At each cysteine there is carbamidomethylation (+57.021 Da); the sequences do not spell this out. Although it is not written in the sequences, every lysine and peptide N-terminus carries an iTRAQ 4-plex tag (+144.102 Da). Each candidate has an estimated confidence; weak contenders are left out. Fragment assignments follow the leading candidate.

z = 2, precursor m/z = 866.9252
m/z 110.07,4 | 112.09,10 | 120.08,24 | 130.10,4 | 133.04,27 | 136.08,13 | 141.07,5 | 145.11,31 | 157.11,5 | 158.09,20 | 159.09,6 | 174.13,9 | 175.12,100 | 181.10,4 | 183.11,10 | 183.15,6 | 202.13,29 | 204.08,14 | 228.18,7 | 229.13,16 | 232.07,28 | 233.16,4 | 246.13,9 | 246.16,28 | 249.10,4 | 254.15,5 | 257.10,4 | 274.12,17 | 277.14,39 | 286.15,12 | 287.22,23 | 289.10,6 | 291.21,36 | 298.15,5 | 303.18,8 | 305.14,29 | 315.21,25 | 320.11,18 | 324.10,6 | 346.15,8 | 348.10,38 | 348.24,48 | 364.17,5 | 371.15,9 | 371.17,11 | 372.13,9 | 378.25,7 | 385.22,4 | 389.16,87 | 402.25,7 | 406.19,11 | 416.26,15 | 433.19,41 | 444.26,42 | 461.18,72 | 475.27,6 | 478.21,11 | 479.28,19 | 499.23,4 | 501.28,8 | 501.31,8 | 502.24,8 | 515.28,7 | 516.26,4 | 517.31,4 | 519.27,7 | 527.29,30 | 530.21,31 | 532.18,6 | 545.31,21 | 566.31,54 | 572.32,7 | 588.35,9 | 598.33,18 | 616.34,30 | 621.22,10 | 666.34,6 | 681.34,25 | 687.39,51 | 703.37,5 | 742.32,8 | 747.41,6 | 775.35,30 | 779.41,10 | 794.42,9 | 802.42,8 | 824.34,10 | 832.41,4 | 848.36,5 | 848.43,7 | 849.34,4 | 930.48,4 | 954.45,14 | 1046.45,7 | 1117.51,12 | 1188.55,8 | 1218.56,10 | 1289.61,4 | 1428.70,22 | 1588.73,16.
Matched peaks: y1 +K = 291.21 | y2 +G = 348.24 | y3 +M = 479.28 | y4 +S = 566.31 | y5 +D = 681.34 | y6 +I = 794.42 | y7 +C = 954.45 | y8 +Y = 1117.51 | y9 +A = 1188.55 | y10 +T = 1289.61 | b1 +G = 202.13 | b2 +L = 315.21 | b3 +E = 444.26 | b4 +T = 545.31 | b5 +A = 616.34 | b6 +Y = 779.41 | b4-18 = 527.29 | b5-18 = 598.33 | a1 = 174.13 | a2 = 287.22 | a3 = 416.26 | a4 = 517.31 | a5 = 588.35 | imm(C(cam)) = 133.04 | imm(Y) = 136.08 | intact tag = 145.11
Peptide matches:
  GLETAYCIDSMGK 99%
Elemental formula: C68[13C]6H121N17[15N]2O24S2; Mass error: -3.3 ppm; Neutral mass: 1731.836 Da; Order taken from the database: none

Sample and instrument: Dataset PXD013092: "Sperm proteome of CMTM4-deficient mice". The sample is from Mus musculus. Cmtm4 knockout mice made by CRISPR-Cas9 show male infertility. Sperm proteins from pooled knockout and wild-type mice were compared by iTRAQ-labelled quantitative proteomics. Sample conditions: material: sperm; itraq mix: Cmtm4 knockout and wild type. Peptides were generated by digestion with trypsin. Mass spectrometer: Q Exactive.